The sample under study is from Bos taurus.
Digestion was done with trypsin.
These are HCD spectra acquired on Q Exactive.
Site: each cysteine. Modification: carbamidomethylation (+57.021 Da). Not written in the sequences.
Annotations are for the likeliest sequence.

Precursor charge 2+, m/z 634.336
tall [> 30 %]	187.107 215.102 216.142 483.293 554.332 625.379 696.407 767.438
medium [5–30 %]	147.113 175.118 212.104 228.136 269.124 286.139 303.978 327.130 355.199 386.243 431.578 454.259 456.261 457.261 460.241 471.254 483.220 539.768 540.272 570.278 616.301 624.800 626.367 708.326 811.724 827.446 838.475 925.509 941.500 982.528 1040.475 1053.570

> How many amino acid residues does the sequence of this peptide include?
Number of residues: 15.

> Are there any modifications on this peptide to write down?
None to report.

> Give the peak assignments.
147.11 y1+, 386.24 y4+, 483.29 y5+, 554.33 y6+, 625.38 y7+, 696.41 y8+, 767.44 y9+, 838.48 y10+, 925.51 y11+, 982.53 y12+, 1053.57 y13+, 215.10 b2+, 286.14 b3+, 454.26 y11-H2O++, 483.22 b6-H2O+, 187.11 a2+, 228.14 int(VAG)

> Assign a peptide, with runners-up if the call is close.
DVAGSAAAAAPPAAK
Conf.: near certain

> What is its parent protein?
Junction mediating and regulatory protein, p53 cofactor (JMY, E1BE31), residues 159 to 173.

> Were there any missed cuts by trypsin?
No missed cleavages.